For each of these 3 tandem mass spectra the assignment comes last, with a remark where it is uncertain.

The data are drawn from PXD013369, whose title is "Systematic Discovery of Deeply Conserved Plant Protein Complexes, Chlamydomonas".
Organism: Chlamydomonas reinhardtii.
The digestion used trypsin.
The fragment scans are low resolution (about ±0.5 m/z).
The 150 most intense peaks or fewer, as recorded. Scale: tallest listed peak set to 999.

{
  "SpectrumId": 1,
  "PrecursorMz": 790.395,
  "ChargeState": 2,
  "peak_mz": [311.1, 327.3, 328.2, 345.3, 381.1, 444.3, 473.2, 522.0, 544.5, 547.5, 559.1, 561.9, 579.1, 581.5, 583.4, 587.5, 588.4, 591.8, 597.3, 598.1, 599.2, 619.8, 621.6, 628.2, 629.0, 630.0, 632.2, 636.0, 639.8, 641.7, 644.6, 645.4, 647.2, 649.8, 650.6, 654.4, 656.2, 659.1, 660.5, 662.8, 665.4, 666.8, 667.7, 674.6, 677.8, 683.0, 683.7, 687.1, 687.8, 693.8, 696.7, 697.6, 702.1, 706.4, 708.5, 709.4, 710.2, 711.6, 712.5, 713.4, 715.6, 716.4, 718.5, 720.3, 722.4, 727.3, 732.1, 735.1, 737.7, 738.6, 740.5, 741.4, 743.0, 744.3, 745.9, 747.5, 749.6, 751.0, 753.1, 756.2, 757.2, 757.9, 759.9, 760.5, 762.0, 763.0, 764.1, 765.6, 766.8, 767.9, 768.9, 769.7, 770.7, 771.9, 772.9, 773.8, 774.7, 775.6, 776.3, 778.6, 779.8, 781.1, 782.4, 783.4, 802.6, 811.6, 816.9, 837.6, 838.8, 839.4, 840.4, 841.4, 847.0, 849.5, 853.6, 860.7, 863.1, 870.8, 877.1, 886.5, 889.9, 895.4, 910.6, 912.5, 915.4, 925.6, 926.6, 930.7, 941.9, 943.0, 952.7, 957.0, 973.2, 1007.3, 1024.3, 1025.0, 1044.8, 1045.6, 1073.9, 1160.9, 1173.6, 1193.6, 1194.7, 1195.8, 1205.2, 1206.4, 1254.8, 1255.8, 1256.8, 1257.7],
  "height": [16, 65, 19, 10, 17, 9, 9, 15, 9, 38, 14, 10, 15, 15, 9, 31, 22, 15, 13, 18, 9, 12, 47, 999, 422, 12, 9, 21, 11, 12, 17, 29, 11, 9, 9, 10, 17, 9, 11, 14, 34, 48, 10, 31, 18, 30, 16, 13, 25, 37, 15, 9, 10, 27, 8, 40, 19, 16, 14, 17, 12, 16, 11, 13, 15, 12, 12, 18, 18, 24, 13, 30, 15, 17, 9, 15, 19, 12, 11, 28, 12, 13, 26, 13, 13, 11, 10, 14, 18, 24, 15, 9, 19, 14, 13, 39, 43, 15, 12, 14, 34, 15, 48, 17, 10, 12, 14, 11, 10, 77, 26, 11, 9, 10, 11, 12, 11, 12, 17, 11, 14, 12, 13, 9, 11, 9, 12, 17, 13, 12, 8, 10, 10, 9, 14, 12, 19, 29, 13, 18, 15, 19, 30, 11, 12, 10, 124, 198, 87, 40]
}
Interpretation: unassigned

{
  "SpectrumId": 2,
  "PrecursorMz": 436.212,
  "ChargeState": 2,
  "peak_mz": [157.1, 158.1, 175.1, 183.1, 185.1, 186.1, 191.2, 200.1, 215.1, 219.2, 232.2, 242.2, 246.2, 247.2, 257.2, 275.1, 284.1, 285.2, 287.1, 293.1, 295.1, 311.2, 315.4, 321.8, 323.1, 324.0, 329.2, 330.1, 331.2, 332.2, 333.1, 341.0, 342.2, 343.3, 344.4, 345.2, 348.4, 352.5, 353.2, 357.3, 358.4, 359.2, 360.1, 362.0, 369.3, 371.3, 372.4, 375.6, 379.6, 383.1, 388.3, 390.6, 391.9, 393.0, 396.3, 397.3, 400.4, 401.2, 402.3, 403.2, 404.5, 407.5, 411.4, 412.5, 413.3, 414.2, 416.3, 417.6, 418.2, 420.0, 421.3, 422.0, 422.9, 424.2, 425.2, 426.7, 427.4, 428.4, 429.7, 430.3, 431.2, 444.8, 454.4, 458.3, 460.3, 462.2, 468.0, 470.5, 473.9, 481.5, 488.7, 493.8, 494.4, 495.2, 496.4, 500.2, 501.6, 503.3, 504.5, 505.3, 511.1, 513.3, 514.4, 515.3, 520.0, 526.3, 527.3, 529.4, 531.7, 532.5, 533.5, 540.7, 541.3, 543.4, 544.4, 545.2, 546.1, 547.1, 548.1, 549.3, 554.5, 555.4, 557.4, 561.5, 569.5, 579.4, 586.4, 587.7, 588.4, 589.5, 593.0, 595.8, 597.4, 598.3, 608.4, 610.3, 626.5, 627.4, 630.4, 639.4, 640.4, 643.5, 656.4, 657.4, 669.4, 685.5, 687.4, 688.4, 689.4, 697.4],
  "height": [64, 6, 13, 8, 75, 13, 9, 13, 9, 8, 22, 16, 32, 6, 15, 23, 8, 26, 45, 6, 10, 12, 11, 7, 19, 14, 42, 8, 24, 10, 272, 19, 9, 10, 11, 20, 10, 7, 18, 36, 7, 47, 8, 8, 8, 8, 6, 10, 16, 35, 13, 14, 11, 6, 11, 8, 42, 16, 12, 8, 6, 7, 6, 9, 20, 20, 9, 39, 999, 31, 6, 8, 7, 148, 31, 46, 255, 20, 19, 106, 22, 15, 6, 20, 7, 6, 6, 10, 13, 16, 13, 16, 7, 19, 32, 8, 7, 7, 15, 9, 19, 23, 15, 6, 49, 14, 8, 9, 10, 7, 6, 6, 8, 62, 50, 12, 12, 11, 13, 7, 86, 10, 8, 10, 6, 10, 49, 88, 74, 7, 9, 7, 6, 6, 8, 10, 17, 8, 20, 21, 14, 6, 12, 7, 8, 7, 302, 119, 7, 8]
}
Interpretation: none found

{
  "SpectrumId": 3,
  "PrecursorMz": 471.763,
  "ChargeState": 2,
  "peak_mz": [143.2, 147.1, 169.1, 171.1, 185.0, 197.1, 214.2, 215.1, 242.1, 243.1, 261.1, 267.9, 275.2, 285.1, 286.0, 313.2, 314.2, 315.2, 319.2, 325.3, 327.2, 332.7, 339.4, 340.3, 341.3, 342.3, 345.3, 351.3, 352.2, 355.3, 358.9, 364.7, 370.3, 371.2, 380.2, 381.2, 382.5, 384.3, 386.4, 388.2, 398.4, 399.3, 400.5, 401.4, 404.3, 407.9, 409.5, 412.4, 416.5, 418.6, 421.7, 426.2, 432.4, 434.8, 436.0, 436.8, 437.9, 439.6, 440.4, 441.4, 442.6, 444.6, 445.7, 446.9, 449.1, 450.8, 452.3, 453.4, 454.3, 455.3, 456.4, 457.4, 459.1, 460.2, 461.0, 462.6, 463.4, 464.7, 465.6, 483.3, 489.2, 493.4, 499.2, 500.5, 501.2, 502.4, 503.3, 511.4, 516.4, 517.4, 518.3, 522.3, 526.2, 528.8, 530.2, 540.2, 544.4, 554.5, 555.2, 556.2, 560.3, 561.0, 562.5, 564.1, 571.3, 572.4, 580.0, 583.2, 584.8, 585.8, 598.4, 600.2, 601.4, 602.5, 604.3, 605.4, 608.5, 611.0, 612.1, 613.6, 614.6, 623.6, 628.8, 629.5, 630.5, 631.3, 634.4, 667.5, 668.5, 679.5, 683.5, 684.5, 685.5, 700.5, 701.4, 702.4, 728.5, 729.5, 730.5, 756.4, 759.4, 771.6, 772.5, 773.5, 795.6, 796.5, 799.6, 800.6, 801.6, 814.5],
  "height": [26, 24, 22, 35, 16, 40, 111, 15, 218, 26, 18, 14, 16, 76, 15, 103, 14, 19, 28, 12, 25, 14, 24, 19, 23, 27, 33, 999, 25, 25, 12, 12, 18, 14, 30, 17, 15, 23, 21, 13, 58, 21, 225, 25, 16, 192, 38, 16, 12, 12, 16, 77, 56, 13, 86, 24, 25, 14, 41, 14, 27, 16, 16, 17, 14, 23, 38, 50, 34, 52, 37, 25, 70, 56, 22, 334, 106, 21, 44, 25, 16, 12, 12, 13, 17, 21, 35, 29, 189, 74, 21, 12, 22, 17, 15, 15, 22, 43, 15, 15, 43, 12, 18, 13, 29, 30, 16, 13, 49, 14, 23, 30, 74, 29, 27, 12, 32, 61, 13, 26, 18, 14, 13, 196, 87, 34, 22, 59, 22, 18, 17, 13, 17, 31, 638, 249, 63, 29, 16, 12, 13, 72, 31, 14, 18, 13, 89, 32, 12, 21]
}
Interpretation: AGLPTASPTK 98%
Matched peaks: 147.1 = y1; 214.2 = a3; 242.1 = b3; 345.3 = y3; 351.3 = y7++; 407.9 = y8++; 432.4 = y4; 440.4 = b5; 441.4 = b5 isotope; 462.6 = parent-H2O++; 503.3 = y5; 511.4 = b6; 598.4 = b7; 604.3 = y6; 605.4 = y6 isotope; 701.4 = y7; 702.4 = y7 isotope; 814.5 = y8